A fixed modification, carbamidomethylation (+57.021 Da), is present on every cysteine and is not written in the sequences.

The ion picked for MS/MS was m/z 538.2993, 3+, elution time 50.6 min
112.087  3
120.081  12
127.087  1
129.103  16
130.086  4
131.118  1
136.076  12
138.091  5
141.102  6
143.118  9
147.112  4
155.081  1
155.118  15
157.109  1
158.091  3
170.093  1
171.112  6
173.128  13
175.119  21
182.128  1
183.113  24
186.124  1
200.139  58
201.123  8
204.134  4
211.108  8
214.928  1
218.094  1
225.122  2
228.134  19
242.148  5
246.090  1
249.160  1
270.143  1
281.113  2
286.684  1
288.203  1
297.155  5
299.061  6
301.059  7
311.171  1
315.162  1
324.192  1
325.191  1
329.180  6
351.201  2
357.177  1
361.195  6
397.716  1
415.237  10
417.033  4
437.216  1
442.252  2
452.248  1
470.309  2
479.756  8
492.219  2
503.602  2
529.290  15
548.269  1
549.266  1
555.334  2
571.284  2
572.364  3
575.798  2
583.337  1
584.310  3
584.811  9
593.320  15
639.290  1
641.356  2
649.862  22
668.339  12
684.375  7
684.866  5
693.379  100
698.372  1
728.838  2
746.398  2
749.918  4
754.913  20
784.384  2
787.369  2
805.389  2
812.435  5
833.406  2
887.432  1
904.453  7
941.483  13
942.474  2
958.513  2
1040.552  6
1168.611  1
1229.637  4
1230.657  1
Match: NLSLQVEQEIQRR - 99%
Modified residues: none | Elemental formula: C67H117N23O23 | Bonds covered: 10 of 12 | Measured neutral mass: 1611.876 Da
Fragment assignments: y_11^2 = 693.379; a_2 = 200.139; internal LS-H2O = 183.113; y_10^2 = 649.862; y_1 = 175.119; b_2 = 228.134; y_9^2 = 593.320; y_8^2 = 529.290; internal LS-CO = 173.128; y_7-NH3 = 941.483; y_6^2 = 415.237; y_9-NH3^2 = 584.811; internal LS = 201.123; y_7^2 = 479.756; b_2-NH3 = 211.108; y_5-NH3 = 684.375; y_8-NH3 = 1040.552; internal SLQ = 329.180; b_3-H2O = 297.155; y_6-NH3 = 812.435; internal LQ = 242.148; y_11-NH3^2 = 684.866; y_12^2 = 749.918; y_9-H2O^2 = 584.310; immonium R-NH3 = 112.087; y_1-NH3 = 158.091; y_4 = 572.364; y_5^2 = 351.201; y_3-NH3 = 442.252; y_4-NH3 = 555.334; y_7 = 958.513; y_10-NH3^2 = 641.356; y_9-NH3 = 1168.611; internal QVE = 357.177; internal SLQ-H2O = 311.171; b_3 = 315.162; y_4^2 = 286.684; y_1-H2O = 157.109

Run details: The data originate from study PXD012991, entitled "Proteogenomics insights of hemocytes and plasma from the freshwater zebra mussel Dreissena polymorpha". Organism of origin: Dreissena polymorpha. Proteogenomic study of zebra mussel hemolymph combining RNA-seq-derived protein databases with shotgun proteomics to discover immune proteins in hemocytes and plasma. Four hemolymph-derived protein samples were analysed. Digest: trypsin. Mass spectrometer used: Q Exactive.